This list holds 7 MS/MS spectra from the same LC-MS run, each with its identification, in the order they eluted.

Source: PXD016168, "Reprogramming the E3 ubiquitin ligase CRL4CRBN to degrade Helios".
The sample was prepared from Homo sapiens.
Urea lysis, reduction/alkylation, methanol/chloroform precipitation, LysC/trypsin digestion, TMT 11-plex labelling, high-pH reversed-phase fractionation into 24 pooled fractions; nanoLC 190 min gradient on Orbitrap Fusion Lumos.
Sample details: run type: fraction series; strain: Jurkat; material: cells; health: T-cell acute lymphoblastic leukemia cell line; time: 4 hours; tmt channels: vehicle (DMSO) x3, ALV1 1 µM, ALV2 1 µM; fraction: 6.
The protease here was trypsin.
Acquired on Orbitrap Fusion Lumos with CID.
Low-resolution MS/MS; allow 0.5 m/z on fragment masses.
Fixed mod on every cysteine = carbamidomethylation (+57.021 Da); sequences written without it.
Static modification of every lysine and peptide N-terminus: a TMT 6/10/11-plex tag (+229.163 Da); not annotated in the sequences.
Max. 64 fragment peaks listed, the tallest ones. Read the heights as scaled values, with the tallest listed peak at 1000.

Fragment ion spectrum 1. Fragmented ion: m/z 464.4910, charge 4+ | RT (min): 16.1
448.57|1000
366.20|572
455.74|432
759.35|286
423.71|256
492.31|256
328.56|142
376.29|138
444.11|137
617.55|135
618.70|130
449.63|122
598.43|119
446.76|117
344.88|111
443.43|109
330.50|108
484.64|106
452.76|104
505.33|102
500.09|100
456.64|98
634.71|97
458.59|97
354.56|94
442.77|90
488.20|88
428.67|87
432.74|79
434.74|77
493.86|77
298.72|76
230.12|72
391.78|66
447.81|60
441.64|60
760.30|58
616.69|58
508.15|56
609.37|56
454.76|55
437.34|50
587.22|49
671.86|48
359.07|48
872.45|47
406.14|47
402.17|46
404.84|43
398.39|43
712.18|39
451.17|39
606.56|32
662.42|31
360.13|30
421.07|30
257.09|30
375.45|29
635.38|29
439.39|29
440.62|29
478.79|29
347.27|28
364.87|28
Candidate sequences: {"EEVGDLHGEM(+15.99)HK": "high"}
Ions assigned: 366.20 y(7)³⁺, 759.35 b(5), 423.71 y(9)³⁺ or y(5)²⁺, 492.31 y(6)²⁺, 328.56 y(6)³⁺, 376.29 y(1), 598.43 b(9)²⁺, 505.33 b(7)²⁺, 634.71 y(9)²⁺, 488.20 b(2), 760.30 b(5) 13C, 587.22 b(3), 671.86 b(10)²⁺, 872.45 b(6), 606.56 y(8)²⁺

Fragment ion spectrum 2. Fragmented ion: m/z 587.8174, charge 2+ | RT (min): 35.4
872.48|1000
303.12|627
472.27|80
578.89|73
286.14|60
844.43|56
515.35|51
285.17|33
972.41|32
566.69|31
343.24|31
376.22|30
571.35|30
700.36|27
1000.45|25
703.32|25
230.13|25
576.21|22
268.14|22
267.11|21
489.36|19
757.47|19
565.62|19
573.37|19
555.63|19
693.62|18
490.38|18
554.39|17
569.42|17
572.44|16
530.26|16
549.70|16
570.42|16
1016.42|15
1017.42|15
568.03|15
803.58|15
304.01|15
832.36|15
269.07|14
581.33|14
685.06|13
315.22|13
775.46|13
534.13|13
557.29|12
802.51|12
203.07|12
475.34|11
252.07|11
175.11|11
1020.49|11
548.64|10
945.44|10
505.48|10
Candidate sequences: {"LEDLGDQR": "high"}
Ions assigned: 872.48 b(6), 303.12 y(2), 472.27 b(2), 578.89 parent-H2O²⁺, 286.14 y(2)-NH3, 844.43 a(6), 285.17 y(2)-H2O, 972.41 a(7), 343.24 b(1), 571.35 y(5)-NH3, 700.36 b(4), 1000.45 b(7), 703.32 y(6)

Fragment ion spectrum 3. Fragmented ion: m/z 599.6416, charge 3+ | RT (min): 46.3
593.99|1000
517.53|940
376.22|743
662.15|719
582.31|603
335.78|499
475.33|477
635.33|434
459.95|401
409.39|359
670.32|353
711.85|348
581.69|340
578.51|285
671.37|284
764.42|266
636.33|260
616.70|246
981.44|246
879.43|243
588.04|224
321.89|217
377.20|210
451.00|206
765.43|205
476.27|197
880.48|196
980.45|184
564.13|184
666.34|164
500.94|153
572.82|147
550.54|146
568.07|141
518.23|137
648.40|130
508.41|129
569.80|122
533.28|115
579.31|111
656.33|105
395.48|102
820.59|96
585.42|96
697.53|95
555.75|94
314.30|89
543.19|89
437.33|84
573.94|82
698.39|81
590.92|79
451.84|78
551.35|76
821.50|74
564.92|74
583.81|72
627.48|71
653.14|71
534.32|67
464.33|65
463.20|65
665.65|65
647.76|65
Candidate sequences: {"AMTHFTDECVK": "high"}
Ions assigned: 593.99 parent-H2O³⁺, 517.53 b(7)²⁺, 376.22 y(1), 662.15 b(9)²⁺, 335.78 b(4)²⁺, 475.33 y(2), 635.33 y(3), 459.95 b(6)²⁺, 409.39 b(5)²⁺, 670.32 b(4), 581.69 b(8)²⁺, 764.42 y(4), 879.43 y(5), 377.20 y(1) 13C, 476.27 y(2) 13C, 980.45 y(6), 572.82 b(8)-H2O²⁺, 508.41 b(7)-H2O²⁺, 533.28 b(3)

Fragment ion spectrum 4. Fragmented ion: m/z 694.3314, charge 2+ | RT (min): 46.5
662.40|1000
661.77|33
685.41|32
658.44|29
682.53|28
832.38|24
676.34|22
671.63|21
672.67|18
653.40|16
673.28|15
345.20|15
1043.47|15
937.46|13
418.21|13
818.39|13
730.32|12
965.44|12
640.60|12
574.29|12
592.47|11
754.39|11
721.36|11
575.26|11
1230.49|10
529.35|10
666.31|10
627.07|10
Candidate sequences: {"DAIECFM(+15.99)TR": "fairly high"}
Ions assigned: 685.41 parent-H2O²⁺, 658.44 b(4), 818.39 b(5), 965.44 b(6)

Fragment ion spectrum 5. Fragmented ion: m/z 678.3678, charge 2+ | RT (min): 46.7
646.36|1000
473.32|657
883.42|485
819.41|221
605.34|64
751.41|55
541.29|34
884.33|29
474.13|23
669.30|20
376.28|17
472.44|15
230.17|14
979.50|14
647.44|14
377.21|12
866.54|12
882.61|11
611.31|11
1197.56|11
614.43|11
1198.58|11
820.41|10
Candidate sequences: {"M(+15.99)LDYDPK": "high"}
Ions assigned: 473.32 y(2), 883.42 b(5), 605.34 b(3), 751.41 y(4), 884.33 b(5) 13C, 474.13 y(2) 13C, 669.30 parent-H2O²⁺, 376.28 y(1)

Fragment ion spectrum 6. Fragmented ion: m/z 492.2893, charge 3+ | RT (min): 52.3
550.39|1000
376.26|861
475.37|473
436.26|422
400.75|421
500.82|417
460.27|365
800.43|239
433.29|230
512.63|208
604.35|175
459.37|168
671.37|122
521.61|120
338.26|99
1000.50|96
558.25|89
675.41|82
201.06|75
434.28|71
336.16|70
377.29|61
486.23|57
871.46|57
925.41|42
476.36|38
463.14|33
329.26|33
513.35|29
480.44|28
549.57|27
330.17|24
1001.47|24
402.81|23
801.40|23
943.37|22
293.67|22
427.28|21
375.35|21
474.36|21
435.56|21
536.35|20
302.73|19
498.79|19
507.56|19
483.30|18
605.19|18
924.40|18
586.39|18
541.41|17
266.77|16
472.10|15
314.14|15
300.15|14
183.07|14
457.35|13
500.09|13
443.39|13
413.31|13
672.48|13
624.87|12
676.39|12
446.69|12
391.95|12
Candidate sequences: {"EAQLEAEVK": "high"}
Ions assigned: 550.39 b(8)²⁺, 376.26 y(1), 475.37 y(2), 436.26 b(6)²⁺, 400.75 b(5)²⁺, 500.82 b(7)²⁺, 800.43 b(5), 604.35 y(3), 459.37 y(6)²⁺, 671.37 b(4), 338.26 y(4)²⁺, 1000.50 b(7), 558.25 b(3), 675.41 y(4), 336.16 b(4)²⁺, 377.29 y(1) 13C, 871.46 b(6), 476.36 y(2) 13C, 329.26 y(4)-H2O²⁺, 1001.47 b(7) 13C, 402.81 y(5)²⁺, 801.40 b(5) 13C, 427.28 b(6)-H2O²⁺, 605.19 y(3) 13C, 672.48 b(4) 13C, 676.39 y(4) 13C

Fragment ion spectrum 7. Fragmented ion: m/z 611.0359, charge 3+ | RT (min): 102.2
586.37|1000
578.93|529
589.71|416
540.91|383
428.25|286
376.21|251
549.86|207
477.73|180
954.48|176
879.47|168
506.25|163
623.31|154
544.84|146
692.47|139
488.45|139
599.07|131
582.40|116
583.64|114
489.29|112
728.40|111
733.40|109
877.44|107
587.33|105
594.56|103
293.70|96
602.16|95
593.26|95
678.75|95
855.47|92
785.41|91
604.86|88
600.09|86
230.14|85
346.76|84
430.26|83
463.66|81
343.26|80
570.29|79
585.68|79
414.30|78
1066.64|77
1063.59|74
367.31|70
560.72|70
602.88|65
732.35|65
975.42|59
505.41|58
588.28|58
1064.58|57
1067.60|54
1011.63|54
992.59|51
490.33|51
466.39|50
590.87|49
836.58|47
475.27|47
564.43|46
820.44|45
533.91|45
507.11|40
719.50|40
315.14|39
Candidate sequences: {"VHILYVGSM(+15.99)PLK": "high"}
Ions assigned: 586.37 y(3), 540.91 b(8)-H2O²⁺, 428.25 b(5)²⁺, 376.21 y(1), 549.86 b(8)²⁺, 477.73 b(6)²⁺, 954.48 b(6), 506.25 b(7)²⁺, 623.31 b(9)²⁺, 692.47 b(4), 489.29 y(2), 728.40 b(11)²⁺, 733.40 y(4), 877.44 y(6), 587.33 y(3) 13C, 293.70 y(3)²⁺, 855.47 b(5), 346.76 b(4)²⁺, 430.26 y(6)-H2O²⁺, 570.29 y(8)²⁺, 367.31 y(4)²⁺, 1011.63 b(7), 820.44 y(5), 719.50 b(11)-H2O²⁺